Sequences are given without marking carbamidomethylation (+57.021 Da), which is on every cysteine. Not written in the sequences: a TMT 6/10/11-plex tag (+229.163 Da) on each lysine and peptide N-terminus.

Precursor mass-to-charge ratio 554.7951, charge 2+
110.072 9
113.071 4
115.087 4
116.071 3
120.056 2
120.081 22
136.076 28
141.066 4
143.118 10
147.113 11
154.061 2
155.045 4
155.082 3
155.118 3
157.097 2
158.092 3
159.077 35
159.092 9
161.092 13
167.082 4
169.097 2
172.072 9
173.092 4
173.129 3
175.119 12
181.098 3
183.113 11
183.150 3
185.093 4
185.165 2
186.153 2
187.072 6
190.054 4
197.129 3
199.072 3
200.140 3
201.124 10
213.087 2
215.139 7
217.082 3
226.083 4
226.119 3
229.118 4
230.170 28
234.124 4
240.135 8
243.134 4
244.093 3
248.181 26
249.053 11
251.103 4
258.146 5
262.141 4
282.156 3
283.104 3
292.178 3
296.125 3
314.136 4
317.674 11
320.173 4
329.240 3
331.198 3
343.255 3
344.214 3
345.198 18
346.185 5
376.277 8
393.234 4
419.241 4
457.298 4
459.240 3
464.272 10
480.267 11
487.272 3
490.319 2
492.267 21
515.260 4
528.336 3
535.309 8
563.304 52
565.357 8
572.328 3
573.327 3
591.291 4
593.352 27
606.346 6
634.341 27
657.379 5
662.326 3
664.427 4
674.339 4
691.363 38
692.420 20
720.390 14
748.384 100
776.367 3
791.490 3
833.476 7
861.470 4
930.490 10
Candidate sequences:
1. DFAAGGISAA	confident, 99%
Calculated mass: 1107.5763 Da; Error: -0.6 ppm; Bonds covered: 8 of 9; Protein match: ADP,ATP carrier protein (sesB, Q26365); Location: 26-35; Neutral mass: 1107.576 Da; Residues the ladder does not order: none
Ions assigned: 120.081 -> Imm-F | 161.092 -> y2 | 230.170 -> cleaved tag | 240.135 -> internal GIS-H2O | 258.146 -> internal GIS | 345.198 -> b1 | 464.272 -> a2 | 492.267 -> b2 | 535.309 -> a3 | 563.304 -> b3 | 606.346 -> a4 | 634.341 -> b4 | 691.363 -> b5 | 720.390 -> a6 | 748.384 -> b6 | 833.476 -> a7 | 861.470 -> b7 | 930.490 -> b8-H2O

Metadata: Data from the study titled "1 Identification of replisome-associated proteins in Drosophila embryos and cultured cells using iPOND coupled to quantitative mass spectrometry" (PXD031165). Biological source: Drosophila melanogaster. Experimental condition: extract: iPOND streptavidin pull-down of EdU-labelled nascent chromatin; multiplexed conditions: EdU pulse and thymidine chase replicates. The proteins were cleaved with trypsin. Fragmentation type: HCD.